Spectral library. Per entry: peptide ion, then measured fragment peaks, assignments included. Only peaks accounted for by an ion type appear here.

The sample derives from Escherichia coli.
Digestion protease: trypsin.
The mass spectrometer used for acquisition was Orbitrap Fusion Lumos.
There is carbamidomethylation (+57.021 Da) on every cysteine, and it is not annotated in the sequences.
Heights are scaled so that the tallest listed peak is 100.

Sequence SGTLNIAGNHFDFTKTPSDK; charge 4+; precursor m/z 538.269
120.081(6) Imm-F
129.102(26) y1-H2O
130.086(10) y1-NH3
145.061(16) b2
147.113(14) y1
159.076(5) internal-GT
187.144(58) internal-TL-CO
197.128(7) internal-TL-H2O
200.139(53) internal-LN-CO
215.139(14) internal-TL
218.113(6) a3
223.616(9) y4++
228.098(13) b3-H2O
228.134(43) internal-LN
246.108(26) b3
262.140(10) y2
274.140(6) y5++
300.119(8) internal-PSD
309.131(5) internal-GNH
329.182(7) y6-H2O++
341.182(10) b4-H2O
341.218(5) internal-LNI
349.172(12) y3
380.167(7) internal-AGNH
386.203(4) internal-GTLN
428.215(8) y4-H2O
446.224(81) y4
455.224(10) b5-H2O
462.245(11) y8++
498.571(5) y13+++
498.907(5) y13+++ M+1
499.240(6) y13+++ M+2
522.251(20) y14+++
529.261(11) y5-H2O
533.765(8) p-H2O++++
534.016(8) p-NH3++++
547.272(32) y5
559.947(11) y15+++
568.309(7) b6-H2O
593.294(9) y10++
597.961(8) y16+++
630.313(4) b18+++
630.647(5) b18+++ M+1
661.823(16) y11++
675.368(12) y6
718.843(6) y12++
729.839(4) b14-NH3++
738.349(6) b14++
738.845(9) y13-NH3++
747.355(37) y13++
773.868(15) y14-H2O++
774.366(18) y14-NH3++
776.416(8) y7
782.873(100) y14++
830.908(5) y15-NH3++
839.415(25) y15++
844.408(7) b16-NH3++
844.909(9) b16-NH3++ M+1
887.430(7) y16-H2O++
887.927(8) y16-NH3++
896.437(23) y16++
923.483(9) y8
1038.510(10) y9
1185.580(10) y10
Estimated confidence: confident

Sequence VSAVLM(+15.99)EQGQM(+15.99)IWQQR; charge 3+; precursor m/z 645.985
159.091(16) Imm-W
169.097(19) b2-H2O
175.119(35) y1
187.107(16) b2
240.134(32) b3-H2O
258.145(39) b3
303.177(18) y2
329.217(14) a4
357.213(17) b4
371.229(10) internal-SAVL
431.237(44) y3
617.315(100) y4
730.399(38) y5
813.435(19) y6-CH4SO
877.434(26) y6
998.514(12) y8-CH4SO
1062.520(10) y8
Estimated confidence: confident

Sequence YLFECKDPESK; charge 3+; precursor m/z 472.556
120.081(16) Imm-F
129.102(14) y1-H2O
130.086(4) y1-NH3
133.043(2) Imm-C(cam)
136.076(100) Imm-Y
147.113(8) y1
199.108(5) internal-PE-CO
216.134(6) y2-H2O
227.103(5) internal-PE
233.165(12) internal-LF-CO
234.145(39) y2
244.128(2) internal-KD
249.123(20) internal-FE-CO
249.160(73) a2
261.160(6) internal-LF
277.118(10) internal-FE
277.154(10) b2
289.133(8) internal-CK
314.135(3) internal-PES
345.177(3) y3-H2O
363.187(4) y3
404.160(11) internal-CKD
424.220(3) b3
432.200(12) y7++
437.149(8) internal-FEC
442.230(5) y4-H2O
460.240(70) y4
470.223(3) internal-KDPE
487.716(12) y8-H2O++
496.721(7) y8++
533.201(5) internal-ECKD
557.257(3) y5-H2O
570.256(43) y9++
575.267(11) y5
626.798(14) y10++
703.363(11) y6
845.377(2) y7-H2O
846.373(3) y7-NH3
863.392(20) y7
974.423(2) y8-H2O
992.432(10) y8
1139.500(3) y9
Estimated confidence: confident

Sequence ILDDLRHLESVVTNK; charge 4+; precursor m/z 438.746
129.102(47) y1-H2O
130.086(14) y1-NH3
147.113(31) y1
199.180(71) a2
244.128(24) y2-NH3
261.155(58) y2
362.203(100) y3
432.240(17) b7++
461.273(74) y4
546.962(22) y14+++
587.817(26) b10-H2O++
588.315(30) b10-H2O++ M+1
596.819(30) b10++
647.372(47) y6
705.892(19) y12++
763.403(28) y13++
776.414(29) y7
863.470(24) b7
Estimated confidence: confident

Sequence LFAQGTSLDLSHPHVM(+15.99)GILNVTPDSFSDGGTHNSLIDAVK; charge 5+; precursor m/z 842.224
120.081(36) Imm-F
129.102(15) y1-H2O
130.086(10) y1-NH3
147.113(29) y1
233.165(100) a2
246.181(14) y2
261.160(77) b2
282.108(9) internal-PDS-H2O
300.119(24) internal-PDS
315.166(9) internal-NVT
317.218(25) y3
332.197(19) b3
432.244(20) y4
545.329(10) y5
606.322(18) y12++
620.630(23) y18+++
620.965(29) y18+++ M+1
649.246(10) internal-PDSFSD
663.836(9) y13++
707.353(20) y14++
745.446(14) y7
780.888(12) y15++
781.393(19) y15++ M+1
824.403(29) y16++
859.489(16) y8
881.915(21) y17++
904.446(12) b17++
921.434(19) y18-H2O++
930.442(90) y18++
960.986(14) b18++
961.484(19) b18++ M+1
980.965(21) y19++
996.545(14) y9
1074.551(21) b20++
1326.667(10) y13
1413.701(16) y14
Estimated confidence: confident

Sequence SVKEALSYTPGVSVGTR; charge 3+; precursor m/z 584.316
136.076(18) Imm-Y
155.081(10) internal-PG
159.113(9) a2
175.119(4) y1
187.108(4) b2
254.150(6) internal-PGV
333.188(10) y3
386.719(64) y8++
432.256(8) y4
437.243(7) y9++
490.257(3) b9++
490.760(3) b9++ M+1
515.281(3) b5
519.289(34) y5
578.312(6) p-H2O+++
618.356(9) y6
628.367(7) b6
675.379(31) y7
697.387(8) b7-H2O
715.400(13) b7
754.420(3) y8-H2O
755.404(3) y8-NH3
772.431(100) y8
860.451(4) b8-H2O
873.483(6) y9
878.462(8) b8
979.511(6) b9
Estimated confidence: confident